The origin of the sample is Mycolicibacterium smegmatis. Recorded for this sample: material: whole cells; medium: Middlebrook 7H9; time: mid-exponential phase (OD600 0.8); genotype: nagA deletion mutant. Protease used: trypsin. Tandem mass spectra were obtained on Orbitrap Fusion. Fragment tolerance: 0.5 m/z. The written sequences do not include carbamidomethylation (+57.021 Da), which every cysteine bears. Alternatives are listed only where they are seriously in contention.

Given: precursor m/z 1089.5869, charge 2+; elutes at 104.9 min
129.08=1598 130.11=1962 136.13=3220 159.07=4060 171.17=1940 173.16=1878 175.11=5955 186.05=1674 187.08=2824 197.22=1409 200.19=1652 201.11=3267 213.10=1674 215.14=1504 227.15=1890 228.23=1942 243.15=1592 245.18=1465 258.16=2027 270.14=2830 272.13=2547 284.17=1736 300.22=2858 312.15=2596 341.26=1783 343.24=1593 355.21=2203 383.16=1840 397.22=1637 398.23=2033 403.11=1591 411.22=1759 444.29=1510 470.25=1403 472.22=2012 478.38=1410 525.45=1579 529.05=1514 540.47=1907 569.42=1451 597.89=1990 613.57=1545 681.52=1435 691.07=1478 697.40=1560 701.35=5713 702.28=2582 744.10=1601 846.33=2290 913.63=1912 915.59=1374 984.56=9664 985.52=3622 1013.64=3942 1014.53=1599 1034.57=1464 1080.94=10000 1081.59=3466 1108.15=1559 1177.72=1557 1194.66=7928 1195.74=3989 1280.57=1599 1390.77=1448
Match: RDASGPLAVVLDAPDVLWAGR (confidence 0.99)
Modified residues: none | Molecular formula: C97H156N28O29 | Calculated mass: 2177.1593 Da | Precursor error: -0.0 ppm | Intensity explained: 45% | Backbone bonds with an ion: 8 of 20 | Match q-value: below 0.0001 | From protein: Fatty acid synthase (MSMEI_4637, I7GCU8) | Protein positions: 941-961 | Precursor neutral mass: 2177.159 Da | Order not fixed by the main ion series: R1-D2, S4-L7, A8-L11, P14-D15, V16-G20
Peak assignments: a1 = 129.08, imm W = 159.07, y1 = 175.11, y2-NH3 = 215.14, b2 = 272.13, b3 = 343.24, b5-NH3 = 470.25, y4-NH3 = 472.22, b11++ = 540.47, b12++ or y11-H2O++ = 597.89, b7 = 697.40, y6 = 701.35, y6 iso1 = 702.28, y8 = 913.63, y9 = 984.56, y9 iso1 = 985.52, parent-H2O++ = 1080.94, b12 = 1194.66, b12 iso1 = 1195.74